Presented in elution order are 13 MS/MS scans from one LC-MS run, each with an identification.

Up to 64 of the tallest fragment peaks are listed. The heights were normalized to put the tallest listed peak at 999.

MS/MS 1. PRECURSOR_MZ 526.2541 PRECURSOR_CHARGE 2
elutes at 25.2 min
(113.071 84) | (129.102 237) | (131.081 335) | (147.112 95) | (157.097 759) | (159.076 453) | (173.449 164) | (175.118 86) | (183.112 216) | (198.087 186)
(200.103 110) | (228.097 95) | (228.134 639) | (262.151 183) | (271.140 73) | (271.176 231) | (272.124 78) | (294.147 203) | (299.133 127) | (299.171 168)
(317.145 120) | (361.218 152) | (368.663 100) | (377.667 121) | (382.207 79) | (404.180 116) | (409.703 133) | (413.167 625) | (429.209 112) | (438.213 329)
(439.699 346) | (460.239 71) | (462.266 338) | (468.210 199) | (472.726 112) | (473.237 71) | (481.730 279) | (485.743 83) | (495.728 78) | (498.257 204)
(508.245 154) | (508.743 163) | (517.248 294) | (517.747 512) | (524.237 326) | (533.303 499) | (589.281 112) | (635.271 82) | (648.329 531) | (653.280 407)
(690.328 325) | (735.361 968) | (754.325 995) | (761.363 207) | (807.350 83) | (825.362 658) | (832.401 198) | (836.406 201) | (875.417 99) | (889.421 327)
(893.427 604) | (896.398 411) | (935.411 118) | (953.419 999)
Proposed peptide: ASGTSDATVSR
Match confidence: 0.99
Order not shown by the fragments: A1-S2
What each peak is: y1 at 175.118; y2 at 262.151; y3 at 361.218; y4 at 462.266; y5 at 533.303; y6 at 648.329; y7 at 735.361; y8 at 836.406; y9 at 893.427; b2 at 159.076; b4 at 317.145; b5 at 404.180; y8-H2O(2+) at 409.703; y9-H2O at 875.417; y9-H2O(2+) at 438.213; y10-H2O(2+) at 481.730; b3-H2O at 198.087; b4-H2O at 299.133; a2 at 131.081; p-H2O(2+) at 517.248
Apparently also in the isolation window: VGAATETEM[+15.9949]K (2+), giving y1 at 147.112; b2 at 157.097; b3 at 228.134; y2 at 294.147; b4 at 299.171; y4 at 524.237; y5 at 653.280; y6 at 754.325; y7 at 825.362; y8 at 896.398; y9 at 953.419

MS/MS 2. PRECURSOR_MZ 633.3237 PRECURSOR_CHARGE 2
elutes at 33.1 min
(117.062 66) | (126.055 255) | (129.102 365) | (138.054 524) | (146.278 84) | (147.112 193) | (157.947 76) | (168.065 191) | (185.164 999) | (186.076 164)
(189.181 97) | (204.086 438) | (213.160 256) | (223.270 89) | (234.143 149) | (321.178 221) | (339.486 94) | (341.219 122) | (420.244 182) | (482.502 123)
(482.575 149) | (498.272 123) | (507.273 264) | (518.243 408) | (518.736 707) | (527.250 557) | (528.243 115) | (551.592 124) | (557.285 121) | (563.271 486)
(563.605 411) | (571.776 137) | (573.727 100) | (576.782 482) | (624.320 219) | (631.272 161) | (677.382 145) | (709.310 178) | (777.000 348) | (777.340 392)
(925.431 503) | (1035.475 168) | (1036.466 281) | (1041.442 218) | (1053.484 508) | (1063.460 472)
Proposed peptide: LVQSC[+58.0055]KEVSSK
Match confidence: 0.90
What each peak is: y1 at 147.112; y2 at 234.143; y3 at 321.178; y4 at 420.244; y6 at 677.382; y8 at 925.431; y9 at 1053.484; y9(2+) at 527.250; y10(2+) at 576.782; b2 at 213.160; b3 at 341.219; y1-H2O at 129.102; y9-H2O at 1035.475; y9-NH3 at 1036.466; y9-H2O(2+) at 518.243; y9-NH3(2+) at 518.736; a2 at 185.164; p-H2O(2+) at 624.320

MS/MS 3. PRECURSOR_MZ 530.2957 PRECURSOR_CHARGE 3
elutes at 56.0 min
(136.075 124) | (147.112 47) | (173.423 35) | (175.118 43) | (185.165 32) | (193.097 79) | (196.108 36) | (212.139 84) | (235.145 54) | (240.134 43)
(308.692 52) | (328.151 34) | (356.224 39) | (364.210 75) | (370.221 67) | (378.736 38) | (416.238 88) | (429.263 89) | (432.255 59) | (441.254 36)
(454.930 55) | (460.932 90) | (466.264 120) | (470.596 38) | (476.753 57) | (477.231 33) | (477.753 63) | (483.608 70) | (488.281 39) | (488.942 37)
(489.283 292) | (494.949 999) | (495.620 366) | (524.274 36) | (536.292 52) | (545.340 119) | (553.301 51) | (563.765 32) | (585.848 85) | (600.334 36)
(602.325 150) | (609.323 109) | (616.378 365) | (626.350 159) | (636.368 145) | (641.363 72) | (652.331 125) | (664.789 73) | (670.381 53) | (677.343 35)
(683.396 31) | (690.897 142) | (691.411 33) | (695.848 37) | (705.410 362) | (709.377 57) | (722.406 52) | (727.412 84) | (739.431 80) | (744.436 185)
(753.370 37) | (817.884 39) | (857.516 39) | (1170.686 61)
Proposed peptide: [+42.0106]-M[+15.9949]KTLAELQAIREK
Match confidence: 0.98
Order not shown by the fragments: M1-K2, L4-E6, R11-E12
What each peak is: y1 at 147.112; y3 at 432.255; y4 at 545.340; y5 at 616.378; y5(2+) at 308.692; y6 at 744.436; y7 at 857.516; y7(2+) at 429.263; y10 at 1170.686; y10(2+) at 585.848; y11(2+) at 636.368; y6-NH3 at 727.412; y6-NH3(2+) at 364.210; y12-H2O(2+) at 691.411

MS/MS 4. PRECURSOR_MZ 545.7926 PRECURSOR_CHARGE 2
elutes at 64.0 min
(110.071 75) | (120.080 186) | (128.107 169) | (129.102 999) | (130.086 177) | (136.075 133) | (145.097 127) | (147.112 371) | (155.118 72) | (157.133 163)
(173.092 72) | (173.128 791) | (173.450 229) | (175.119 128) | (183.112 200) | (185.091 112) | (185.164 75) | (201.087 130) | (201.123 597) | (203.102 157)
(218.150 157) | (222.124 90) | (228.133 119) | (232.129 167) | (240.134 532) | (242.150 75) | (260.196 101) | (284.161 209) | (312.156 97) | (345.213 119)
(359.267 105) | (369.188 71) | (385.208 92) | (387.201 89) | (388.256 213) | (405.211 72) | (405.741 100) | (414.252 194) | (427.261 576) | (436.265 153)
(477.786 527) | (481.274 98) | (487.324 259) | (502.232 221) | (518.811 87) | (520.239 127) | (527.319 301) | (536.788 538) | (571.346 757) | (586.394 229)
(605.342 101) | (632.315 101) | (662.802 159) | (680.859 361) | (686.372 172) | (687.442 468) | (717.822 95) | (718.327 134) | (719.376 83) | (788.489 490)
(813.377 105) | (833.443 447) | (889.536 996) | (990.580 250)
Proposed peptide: EKFDPDVIK
Match confidence: 0.99
Order not shown by the fragments: P5-D6
What each peak is: y1 at 147.112; y2 at 260.196; y3 at 359.267; y5 at 571.346; y6 at 686.372; y7 at 833.443; y8(2+) at 481.274; b3 at 405.211; b4 at 520.239; y1-H2O at 129.102; y1-NH3 at 130.086; b2-H2O at 240.134; b3-H2O at 387.201; b4-H2O at 502.232; b7-H2O at 813.377; p-H2O(2+) at 536.788; internal PDV at 312.156; F immonium at 120.080
Apparently also in the isolation window: VTTTTVVGIAK (2+), giving b2 at 201.123; y2 at 218.150; y4 at 388.256; y5 at 487.324; y6 at 586.394; y7 at 687.442; y8 at 788.489; y9 at 889.536; y10 at 990.580

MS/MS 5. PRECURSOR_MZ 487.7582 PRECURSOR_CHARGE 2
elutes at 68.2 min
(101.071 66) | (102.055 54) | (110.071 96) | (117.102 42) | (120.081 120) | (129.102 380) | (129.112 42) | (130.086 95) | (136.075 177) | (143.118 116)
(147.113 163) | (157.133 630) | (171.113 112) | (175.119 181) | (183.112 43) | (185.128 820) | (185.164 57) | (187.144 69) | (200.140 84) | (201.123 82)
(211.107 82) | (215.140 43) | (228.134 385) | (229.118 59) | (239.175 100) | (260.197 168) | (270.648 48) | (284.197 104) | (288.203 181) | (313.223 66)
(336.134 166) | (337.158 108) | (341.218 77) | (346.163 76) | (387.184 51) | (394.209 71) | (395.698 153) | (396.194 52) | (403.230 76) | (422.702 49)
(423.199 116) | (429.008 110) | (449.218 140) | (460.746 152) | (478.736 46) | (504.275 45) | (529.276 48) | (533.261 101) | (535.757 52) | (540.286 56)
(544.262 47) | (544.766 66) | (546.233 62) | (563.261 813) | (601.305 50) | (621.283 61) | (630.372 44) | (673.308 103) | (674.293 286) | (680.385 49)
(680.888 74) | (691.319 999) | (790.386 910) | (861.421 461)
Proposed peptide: LAVQNLC[+58.0055]R
Match confidence: 0.90
What each peak is: y1 at 175.119; y2 at 336.134; y3 at 449.218; y4 at 563.261; y5 at 691.319; y5(2+) at 346.163; y6 at 790.386; y6(2+) at 395.698; y7 at 861.421; b2 at 185.128; b3 at 284.197; y4-NH3 at 546.233; y5-NH3 at 674.293; y6-NH3(2+) at 387.184; y7-NH3(2+) at 422.702; a2 at 157.133; internal AV-CO at 143.118; internal AV at 171.113; internal VQ-CO at 200.140; internal VQ at 228.134; Q immonium at 101.071; R immonium at 129.112

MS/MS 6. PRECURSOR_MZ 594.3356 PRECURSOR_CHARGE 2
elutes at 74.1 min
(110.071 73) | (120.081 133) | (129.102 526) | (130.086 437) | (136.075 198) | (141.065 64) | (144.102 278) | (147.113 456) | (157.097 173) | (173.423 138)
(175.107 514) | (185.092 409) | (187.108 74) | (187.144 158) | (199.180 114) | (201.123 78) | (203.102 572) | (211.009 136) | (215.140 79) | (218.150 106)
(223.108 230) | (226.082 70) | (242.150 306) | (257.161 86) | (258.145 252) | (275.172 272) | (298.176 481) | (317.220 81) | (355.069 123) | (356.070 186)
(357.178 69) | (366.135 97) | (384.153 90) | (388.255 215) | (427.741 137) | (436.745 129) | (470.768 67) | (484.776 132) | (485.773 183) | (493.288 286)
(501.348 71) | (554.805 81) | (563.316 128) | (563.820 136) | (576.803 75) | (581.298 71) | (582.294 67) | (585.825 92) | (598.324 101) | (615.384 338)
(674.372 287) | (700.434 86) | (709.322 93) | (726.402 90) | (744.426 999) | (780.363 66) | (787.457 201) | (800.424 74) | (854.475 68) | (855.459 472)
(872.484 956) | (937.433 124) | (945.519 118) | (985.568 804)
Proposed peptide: TTLQENLLQK
Match confidence: 0.99
Order not shown by the fragments: N6-L7
What each peak is: y1 at 147.113; y2 at 275.172; y3 at 388.255; y5 at 615.384; y6 at 744.426; y7 at 872.484; y7(2+) at 436.745; y8 at 985.568; y8(2+) at 493.288; b2 at 203.102; y1-H2O at 129.102; y1-NH3 at 130.086; y2-H2O at 257.161; y2-NH3 at 258.145; y7-H2O at 854.475; y7-NH3 at 855.459; y7-H2O(2+) at 427.741; y8-NH3(2+) at 484.776; b2-H2O at 185.092; b3-H2O at 298.176; a2 at 175.107; p-NH3(2+) at 585.825; internal TL-CO at 187.144; internal TL at 215.140; internal LQ at 242.150; internal ENL at 357.178

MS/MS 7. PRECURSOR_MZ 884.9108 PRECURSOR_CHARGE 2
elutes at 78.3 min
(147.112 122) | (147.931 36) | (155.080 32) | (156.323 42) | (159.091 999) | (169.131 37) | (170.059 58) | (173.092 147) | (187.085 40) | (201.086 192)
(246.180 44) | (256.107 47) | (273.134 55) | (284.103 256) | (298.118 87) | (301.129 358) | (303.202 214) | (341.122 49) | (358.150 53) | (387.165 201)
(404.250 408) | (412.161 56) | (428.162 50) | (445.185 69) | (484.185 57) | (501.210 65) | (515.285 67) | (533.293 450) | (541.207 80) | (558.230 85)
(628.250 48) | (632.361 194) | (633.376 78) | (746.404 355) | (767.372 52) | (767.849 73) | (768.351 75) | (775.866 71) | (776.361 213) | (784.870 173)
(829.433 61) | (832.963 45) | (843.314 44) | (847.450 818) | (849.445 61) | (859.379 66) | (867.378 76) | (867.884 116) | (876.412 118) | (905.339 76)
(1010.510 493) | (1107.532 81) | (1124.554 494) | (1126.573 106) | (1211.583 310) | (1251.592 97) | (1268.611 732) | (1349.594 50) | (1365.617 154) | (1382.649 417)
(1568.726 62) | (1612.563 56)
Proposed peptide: AEWNGSNYTNVETGVK
Match confidence: 0.99
Order not shown by the fragments: A1-E2
What each peak is: y1 at 147.112; y2 at 246.180; y3 at 303.202; y4 at 404.250; y5 at 533.293; y6 at 632.361; y7 at 746.404; y8 at 847.450; y9 at 1010.510; y10 at 1124.554; y11 at 1211.583; y12 at 1268.611; y13 at 1382.649; y14 at 1568.726; y14(2+) at 784.870; b2 at 201.086; b3 at 387.165; b4 at 501.210; b5 at 558.230; y5-H2O at 515.285; y8-H2O at 829.433; y10-NH3 at 1107.532; y12-NH3 at 1251.592; y13-NH3 at 1365.617; y14-H2O(2+) at 775.866; y14-NH3(2+) at 776.361; b4-NH3 at 484.185; b5-NH3 at 541.207; b8-NH3 at 905.339; a2 at 173.092; internal WN-CO at 273.134; internal WN at 301.129; internal WNG at 358.150; internal WNGS at 445.185; W immonium at 159.091

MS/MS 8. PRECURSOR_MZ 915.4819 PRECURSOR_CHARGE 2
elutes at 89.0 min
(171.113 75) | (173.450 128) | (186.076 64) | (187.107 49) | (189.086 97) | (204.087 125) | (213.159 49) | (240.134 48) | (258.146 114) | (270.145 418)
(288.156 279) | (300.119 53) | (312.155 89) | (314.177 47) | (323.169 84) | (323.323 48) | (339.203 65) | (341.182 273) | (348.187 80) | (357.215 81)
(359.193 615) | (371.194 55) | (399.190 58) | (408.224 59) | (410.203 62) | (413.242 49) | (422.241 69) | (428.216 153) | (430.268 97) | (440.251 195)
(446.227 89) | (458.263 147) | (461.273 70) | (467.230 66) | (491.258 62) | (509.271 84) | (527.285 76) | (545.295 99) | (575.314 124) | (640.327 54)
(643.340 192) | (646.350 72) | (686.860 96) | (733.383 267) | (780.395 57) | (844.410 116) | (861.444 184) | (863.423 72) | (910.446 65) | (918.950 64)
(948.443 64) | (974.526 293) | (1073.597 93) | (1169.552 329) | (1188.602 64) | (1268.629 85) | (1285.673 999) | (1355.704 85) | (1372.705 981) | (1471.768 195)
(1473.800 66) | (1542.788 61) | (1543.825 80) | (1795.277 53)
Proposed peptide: TSVAVSPDVIQSANLNSK
Match confidence: 0.99
Order not shown by the fragments: T1-S2, P7-D8, N16-K18
What each peak is: y3 at 348.187; y4 at 461.273; y5 at 575.314; y6 at 646.350; y7 at 733.383; y8 at 861.444; y9 at 974.526; y10 at 1073.597; y12 at 1285.673; y12(2+) at 643.340; y13 at 1372.705; y13(2+) at 686.860; y14 at 1471.768; y15 at 1542.788; b2 at 189.086; b3 at 288.156; b4 at 359.193; b5 at 458.263; b6 at 545.295; y8-NH3 at 844.410; y12-NH3 at 1268.629; b3-H2O at 270.145; b4-H2O at 341.182; b5-H2O at 440.251; b6-H2O at 527.285; a5 at 430.268; internal VA at 171.113; internal SV at 187.107; internal VI at 213.159; internal SVA-H2O at 240.134; internal SVA at 258.146; internal SPD at 300.119; internal PDV at 312.155; internal SVAV at 357.215; internal VSPD at 399.190; internal PDVIQS at 640.327

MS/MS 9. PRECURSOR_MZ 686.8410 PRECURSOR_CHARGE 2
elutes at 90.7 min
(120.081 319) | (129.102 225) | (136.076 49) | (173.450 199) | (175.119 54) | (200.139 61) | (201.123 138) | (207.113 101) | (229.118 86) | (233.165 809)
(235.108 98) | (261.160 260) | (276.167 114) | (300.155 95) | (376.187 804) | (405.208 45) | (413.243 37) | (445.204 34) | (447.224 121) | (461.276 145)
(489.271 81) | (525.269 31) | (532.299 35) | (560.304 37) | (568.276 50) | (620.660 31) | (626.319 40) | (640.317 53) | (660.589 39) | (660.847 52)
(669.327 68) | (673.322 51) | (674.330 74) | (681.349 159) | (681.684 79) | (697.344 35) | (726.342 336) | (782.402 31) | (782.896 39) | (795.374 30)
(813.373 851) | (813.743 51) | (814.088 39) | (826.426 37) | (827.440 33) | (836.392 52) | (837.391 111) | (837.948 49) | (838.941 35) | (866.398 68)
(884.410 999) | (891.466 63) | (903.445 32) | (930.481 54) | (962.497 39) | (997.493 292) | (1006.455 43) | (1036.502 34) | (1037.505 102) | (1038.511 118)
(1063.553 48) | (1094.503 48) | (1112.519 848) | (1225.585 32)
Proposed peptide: FIDIASGTYETR
Match confidence: 0.99
Order not shown by the fragments: F1-I2
What each peak is: y1 at 175.119; y2 at 276.167; y3 at 405.208; y4 at 568.276; y5 at 669.327; y6 at 726.342; y7 at 813.373; y8 at 884.410; y9 at 997.493; y10 at 1112.519; b2 at 261.160; b3 at 376.187; b4 at 489.271; b5 at 560.304; y8-H2O at 866.398; y10-H2O at 1094.503; a2 at 233.165; a4 at 461.276; internal ID-CO at 201.123; internal ID at 229.118; internal DIA at 300.155; F immonium at 120.081; Y immonium at 136.076

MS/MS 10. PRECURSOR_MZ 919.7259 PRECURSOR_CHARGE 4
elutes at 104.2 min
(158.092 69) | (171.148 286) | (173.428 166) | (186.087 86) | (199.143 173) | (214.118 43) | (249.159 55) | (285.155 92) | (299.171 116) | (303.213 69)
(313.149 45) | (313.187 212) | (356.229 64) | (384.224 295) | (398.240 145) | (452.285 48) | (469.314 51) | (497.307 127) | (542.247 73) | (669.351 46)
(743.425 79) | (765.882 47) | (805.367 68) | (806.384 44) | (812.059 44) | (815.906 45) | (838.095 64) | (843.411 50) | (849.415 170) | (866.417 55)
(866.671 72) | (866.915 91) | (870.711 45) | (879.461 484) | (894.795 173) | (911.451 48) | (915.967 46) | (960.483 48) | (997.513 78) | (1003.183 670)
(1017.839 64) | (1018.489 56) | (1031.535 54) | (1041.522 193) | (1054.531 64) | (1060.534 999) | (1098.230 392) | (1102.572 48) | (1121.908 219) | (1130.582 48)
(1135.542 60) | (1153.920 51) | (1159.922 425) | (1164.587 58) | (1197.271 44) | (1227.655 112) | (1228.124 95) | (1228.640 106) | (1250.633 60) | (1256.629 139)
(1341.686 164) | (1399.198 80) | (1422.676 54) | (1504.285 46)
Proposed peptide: VVNALGDPIDGLGPVKEEDYRPVEEEAPGIVDRK
Match confidence: 0.90
Order not shown by the fragments: G6-D7, P8-I9, G11-L12, P14-D19, R21-P22, V23-D32, R33-K34
What each peak is: y2 at 303.213; y12 at 1341.686; y15(2+) at 879.461; y21(2+) at 1228.124; y22(2+) at 1256.629; y22(3+) at 838.095; y24(3+) at 894.795; y25(2+) at 1399.198; y27(2+) at 1504.285; y27(3+) at 1003.183; y29(3+) at 1060.534; y30(3+) at 1098.230; y31(3+) at 1121.908; y32(3+) at 1159.922; b2 at 199.143; b3 at 313.187; b4 at 384.224; b5 at 497.307; b7 at 669.351; b20(2+) at 1041.522; a2 at 171.148; a4 at 356.229; a5 at 469.314; internal NA-CO at 158.092; internal NA at 186.087; internal VN at 214.118; internal VNA at 285.155; internal NAL at 299.171; internal VNAL at 398.240

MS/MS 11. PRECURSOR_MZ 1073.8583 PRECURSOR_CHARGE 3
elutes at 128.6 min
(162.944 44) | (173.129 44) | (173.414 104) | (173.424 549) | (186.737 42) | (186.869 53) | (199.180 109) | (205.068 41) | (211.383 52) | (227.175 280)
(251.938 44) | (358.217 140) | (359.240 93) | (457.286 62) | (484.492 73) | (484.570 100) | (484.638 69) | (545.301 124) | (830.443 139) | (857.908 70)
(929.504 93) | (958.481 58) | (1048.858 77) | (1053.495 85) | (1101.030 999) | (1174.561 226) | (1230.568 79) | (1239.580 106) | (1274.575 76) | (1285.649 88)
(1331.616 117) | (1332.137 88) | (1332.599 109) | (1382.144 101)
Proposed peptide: LIMVTNAEFPPYEYHEGGEIVGIDADIAR
Match confidence: 0.90
Order not shown by the fragments: N6-E8, P10-E13, Y14-E16, G17-I20, G22-D24, A25-D26, I27-R29
What each peak is: y3 at 359.240; y5 at 545.301; y8 at 830.443; y9 at 929.504; y13 at 1285.649; y16(2+) at 857.908; y20(2+) at 1101.030; y21(2+) at 1174.561; y24(2+) at 1331.616; y25(2+) at 1382.144; b2 at 227.175; b3 at 358.217; b4 at 457.286; y22-NH3(2+) at 1230.568; a2 at 199.180

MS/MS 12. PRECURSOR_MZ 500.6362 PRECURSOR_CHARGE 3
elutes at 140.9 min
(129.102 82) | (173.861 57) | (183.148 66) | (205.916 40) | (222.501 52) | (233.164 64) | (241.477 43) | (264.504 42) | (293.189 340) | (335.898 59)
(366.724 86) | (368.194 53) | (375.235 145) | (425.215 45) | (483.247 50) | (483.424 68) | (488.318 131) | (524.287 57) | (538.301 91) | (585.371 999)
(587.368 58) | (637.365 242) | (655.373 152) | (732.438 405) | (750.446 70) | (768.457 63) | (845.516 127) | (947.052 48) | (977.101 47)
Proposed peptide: LGGGTIGVIFPILSR
Match confidence: 0.90
Order not shown by the fragments: L1-V8, L13-R15
What each peak is: y3 at 375.235; y4 at 488.318; y5 at 585.371; y5(2+) at 293.189; y6 at 732.438; y6(2+) at 366.724; y7 at 845.516; b8 at 655.373; b9 at 768.457; b5-H2O at 368.194; b7-H2O at 538.301; b8-H2O at 637.365; b9-H2O at 750.446

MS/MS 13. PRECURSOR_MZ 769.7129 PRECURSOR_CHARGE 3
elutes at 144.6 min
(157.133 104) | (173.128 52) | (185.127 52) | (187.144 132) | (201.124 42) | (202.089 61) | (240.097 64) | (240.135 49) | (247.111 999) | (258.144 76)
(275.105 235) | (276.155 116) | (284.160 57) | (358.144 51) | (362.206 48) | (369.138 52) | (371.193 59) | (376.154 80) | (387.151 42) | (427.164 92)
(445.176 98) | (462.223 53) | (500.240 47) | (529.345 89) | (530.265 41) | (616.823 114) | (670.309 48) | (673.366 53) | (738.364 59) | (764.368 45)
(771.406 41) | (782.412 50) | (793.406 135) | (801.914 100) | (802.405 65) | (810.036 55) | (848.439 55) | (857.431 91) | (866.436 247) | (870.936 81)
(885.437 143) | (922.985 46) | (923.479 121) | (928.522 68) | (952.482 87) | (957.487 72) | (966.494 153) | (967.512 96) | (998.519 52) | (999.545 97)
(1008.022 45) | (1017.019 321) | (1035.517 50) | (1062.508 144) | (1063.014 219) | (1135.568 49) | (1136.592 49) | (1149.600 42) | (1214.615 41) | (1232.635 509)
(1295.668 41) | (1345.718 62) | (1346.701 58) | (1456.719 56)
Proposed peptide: C[+58.0055]ITSIEQELPHIFYLADEK
Match confidence: 0.90
What each peak is: y2 at 276.155; y4 at 462.223; y6 at 738.364; y7 at 885.437; y8 at 998.519; y9 at 1135.568; y10 at 1232.635; y10(2+) at 616.823; y11 at 1345.718; y11(2+) at 673.366; y13(2+) at 801.914; y14(2+) at 866.436; y15(2+) at 922.985; y16(2+) at 966.494; y17(2+) at 1017.019; b2 at 275.105; b3 at 376.154; y2-H2O at 258.144; y10-H2O at 1214.615; y13-NH3(2+) at 793.406; y14-H2O(2+) at 857.431; y16-H2O(2+) at 957.487; y17-H2O(2+) at 1008.022; b3-H2O at 358.144; b4-H2O at 445.176; a2 at 247.111; internal LA-CO at 157.133; internal SI-CO at 173.128; internal LA at 185.127; internal SI at 201.124; internal IEQ at 371.193; internal EQE at 387.151; internal IEQE at 500.240

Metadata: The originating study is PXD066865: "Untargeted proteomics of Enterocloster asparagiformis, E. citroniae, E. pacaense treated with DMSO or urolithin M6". Experimental condition: material: cell lysate; treatment: vehicle (DMSO); time: 4 h. The protein sample was treated with trypsin for digestion. Source instrument: Orbitrap Fusion.